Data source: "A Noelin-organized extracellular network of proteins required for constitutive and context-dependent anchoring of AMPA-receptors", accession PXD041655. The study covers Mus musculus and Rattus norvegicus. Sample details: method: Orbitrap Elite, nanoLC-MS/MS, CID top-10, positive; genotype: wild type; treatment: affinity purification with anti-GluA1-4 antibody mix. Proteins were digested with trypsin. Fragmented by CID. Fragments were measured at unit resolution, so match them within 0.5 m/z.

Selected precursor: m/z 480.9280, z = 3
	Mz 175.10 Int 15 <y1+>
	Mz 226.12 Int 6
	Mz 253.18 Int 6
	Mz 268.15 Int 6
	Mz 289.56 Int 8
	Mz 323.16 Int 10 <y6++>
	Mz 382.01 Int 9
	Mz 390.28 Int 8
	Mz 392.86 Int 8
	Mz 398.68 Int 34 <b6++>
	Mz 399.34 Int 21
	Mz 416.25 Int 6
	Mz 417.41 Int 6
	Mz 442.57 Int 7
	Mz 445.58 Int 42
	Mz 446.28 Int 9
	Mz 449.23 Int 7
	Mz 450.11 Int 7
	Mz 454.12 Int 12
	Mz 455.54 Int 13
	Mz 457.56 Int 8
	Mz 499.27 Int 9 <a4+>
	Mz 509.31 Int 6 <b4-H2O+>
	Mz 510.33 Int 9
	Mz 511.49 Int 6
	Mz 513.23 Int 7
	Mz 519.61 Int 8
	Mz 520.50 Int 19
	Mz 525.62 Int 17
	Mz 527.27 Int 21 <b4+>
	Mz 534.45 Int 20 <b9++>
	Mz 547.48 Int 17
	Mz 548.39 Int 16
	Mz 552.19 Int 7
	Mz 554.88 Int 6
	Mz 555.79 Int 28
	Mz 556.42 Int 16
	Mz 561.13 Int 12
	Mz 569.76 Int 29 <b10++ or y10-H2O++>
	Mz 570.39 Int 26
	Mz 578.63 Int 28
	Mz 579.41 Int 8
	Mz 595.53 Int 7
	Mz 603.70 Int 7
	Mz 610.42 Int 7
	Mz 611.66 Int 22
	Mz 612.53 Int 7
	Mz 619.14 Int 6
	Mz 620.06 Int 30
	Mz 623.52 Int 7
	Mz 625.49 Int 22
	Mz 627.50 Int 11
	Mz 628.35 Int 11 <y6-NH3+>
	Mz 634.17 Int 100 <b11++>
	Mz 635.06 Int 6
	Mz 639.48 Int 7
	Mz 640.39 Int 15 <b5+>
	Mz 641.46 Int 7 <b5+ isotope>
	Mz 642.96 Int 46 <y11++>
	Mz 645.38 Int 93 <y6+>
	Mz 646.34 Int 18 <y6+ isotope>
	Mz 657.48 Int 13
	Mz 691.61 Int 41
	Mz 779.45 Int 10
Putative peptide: RQNQLRPSSAQR
Estimated confidence: very strong
Monoisotopic mass: 1439.7706 Da | Explained intensity: 41% | Bond coverage: 6 of 11 | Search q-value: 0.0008 | Source protein: Adenomatous polyposis coli protein (Apc, Q61315) | Protein positions: 1226-1237 | Protein's organism: Mus musculus | Measured neutral mass: 1439.762 Da